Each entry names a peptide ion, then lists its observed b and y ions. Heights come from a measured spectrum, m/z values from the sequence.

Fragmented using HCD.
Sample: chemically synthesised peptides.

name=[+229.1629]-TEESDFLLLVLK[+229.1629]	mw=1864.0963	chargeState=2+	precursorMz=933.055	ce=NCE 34
m/z, I, label
331.218, 23, b1
376.276, 100, y1
460.260, 24, b2
489.360, 78, y2
588.428, 47, y3
589.303, 18, b3
701.512, 26, y4
791.362, 55, b5
814.596, 22, y5
927.680, 6, y6
938.430, 23, b6
1051.515, 23, b7
1074.749, 12, y7
1164.599, 18, b8
1376.751, 5, b10

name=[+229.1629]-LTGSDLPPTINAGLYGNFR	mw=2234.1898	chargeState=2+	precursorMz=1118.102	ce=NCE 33
m/z, I, label
175.119, 6, y1
322.187, 2, y2
343.254, 25, b1
444.302, 11, b2
493.252, 4, y4
501.323, 6, b3
588.355, 6, b4
656.315, 4, y5
703.382, 100, b5
710.373, 14, y13++
769.399, 1, y6
816.466, 53, b6
826.421, 4, y7
897.458, 6, y8
913.519, 7, b7
1011.501, 6, y9
1111.620, 3, b9
1124.585, 2, y10
1224.704, 3, b10
1322.685, 7, y12
1338.747, 1, b11
1409.784, 1, b12
1419.738, 36, y13
1532.822, 15, y14
1791.902, 2, y17
1892.950, 2, y18

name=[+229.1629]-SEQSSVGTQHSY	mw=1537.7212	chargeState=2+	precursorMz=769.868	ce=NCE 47
m/z, I, label
182.081, 5, y1
269.113, 4, y2
317.202, 20, b1
406.172, 9, y3
446.245, 50, b2
574.303, 55, b3
661.335, 58, b4
748.367, 100, b5
847.436, 31, b6
904.457, 48, b7
1005.505, 13, b8
1133.564, 4, b9

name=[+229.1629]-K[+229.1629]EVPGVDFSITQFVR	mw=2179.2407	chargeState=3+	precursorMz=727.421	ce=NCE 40
m/z, I, label
175.119, 19, y1
274.187, 3, y2
294.218, 8, b1++
358.739, 100, b2++
408.273, 27, b3++
421.256, 4, y3
456.800, 4, b4++
485.310, 21, b5++
534.845, 6, b6++
549.314, 5, y4
587.428, 7, b1
592.358, 38, b7++
650.362, 12, y5
665.892, 9, b8++
709.408, 14, b9++
716.471, 19, b2
763.446, 6, y6
765.950, 2, b10++
815.539, 10, b3
850.478, 13, y7
969.613, 3, b5
997.547, 23, y8
1112.573, 11, y9
1183.709, 2, b7
1211.642, 2, y10
1268.663, 6, y11
1365.716, 20, y12
1464.785, 2, y13
1593.827, 1, y14

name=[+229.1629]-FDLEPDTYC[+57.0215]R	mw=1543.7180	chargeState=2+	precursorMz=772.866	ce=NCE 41
m/z, I, label
175.119, 45, y1
335.150, 13, y2
377.239, 16, b1
492.266, 100, b2
498.213, 8, y3
599.261, 77, y4
605.350, 30, b3
714.288, 3, y5
734.392, 54, b4
811.340, 36, y6
831.445, 2, b5
940.383, 3, y7
946.472, 20, b6
1047.520, 3, b7
1053.467, 19, y8
1168.494, 5, y9
1370.614, 2, b9